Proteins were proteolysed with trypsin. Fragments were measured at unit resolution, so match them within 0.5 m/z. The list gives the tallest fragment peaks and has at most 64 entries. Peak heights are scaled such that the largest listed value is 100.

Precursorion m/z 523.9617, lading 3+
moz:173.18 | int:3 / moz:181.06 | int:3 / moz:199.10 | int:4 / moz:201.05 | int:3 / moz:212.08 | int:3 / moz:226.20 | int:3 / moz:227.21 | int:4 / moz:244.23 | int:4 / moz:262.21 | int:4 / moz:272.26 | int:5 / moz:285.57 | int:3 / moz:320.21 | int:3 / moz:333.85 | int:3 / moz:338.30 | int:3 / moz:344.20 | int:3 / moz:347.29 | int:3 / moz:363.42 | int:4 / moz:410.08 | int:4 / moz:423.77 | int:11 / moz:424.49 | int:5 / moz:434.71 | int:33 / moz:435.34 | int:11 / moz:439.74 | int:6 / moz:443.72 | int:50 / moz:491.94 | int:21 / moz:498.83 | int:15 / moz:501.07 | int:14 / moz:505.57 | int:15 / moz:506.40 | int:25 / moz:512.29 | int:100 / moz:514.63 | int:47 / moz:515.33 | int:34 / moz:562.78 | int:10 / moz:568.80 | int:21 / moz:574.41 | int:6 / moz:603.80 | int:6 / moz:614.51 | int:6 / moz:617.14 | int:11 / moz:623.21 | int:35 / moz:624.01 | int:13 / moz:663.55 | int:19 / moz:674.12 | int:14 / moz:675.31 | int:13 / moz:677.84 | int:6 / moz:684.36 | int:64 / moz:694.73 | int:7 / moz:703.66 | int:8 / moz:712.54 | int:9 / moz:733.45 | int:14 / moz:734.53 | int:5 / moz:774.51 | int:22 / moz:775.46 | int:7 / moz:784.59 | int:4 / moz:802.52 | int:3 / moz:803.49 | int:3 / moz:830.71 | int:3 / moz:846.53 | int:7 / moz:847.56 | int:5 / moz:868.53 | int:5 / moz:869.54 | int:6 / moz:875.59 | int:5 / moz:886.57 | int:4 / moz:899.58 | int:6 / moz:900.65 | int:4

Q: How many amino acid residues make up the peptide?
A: Length: 14 residues.

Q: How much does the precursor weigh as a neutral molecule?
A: Applying (m/z − 1.00728) × 3 yields 1568.863 Da.

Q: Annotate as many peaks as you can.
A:
y3 347.29
y5 574.41
y8 886.57
y8 2+ 443.72
y9 2+ 501.07
b6 684.36
b9 2+ 498.83
b13 2+ 712.54
y8-H2O 2+ 434.71
y9-H2O 2+ 491.94

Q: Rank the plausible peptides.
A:
#1 RQAITNPNTVQSIK [high]

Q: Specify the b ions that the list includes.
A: b6, b9 and b13.

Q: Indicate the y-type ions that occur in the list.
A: y3, y5, y8 and y9.

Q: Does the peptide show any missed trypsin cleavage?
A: 1: after R1.